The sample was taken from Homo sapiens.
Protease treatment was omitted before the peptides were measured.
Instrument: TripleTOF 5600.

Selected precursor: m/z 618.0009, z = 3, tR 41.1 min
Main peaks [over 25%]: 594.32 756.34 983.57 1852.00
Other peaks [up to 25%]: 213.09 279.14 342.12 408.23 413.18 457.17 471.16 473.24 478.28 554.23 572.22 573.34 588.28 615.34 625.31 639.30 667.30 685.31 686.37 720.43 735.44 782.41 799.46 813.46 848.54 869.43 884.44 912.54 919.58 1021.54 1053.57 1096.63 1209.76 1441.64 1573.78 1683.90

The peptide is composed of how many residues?
Length: 17 residues.

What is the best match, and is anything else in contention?
APDEETLIALLAHAKM(ox)L [confident, 99%]

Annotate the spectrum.
1852.00: parent, 983.57: y9, 756.34: b7, 594.32: y16+++, 213.09: int PD, 869.43: b8, 799.46: y7, 686.37: y6, 615.34: y5, 572.22: int PDEET, 1683.90: y15, 478.28: y4, 720.43: y13++, 685.31: int PDEETL, 1209.76: y11, 413.18: b4, 1053.57: b10, 912.54: y8, 1096.63: y10, 408.23: int AHAK, 919.58: y9-CH4SO, 848.54: y8-CH4SO, 782.41: y7-NH3, 279.14: y2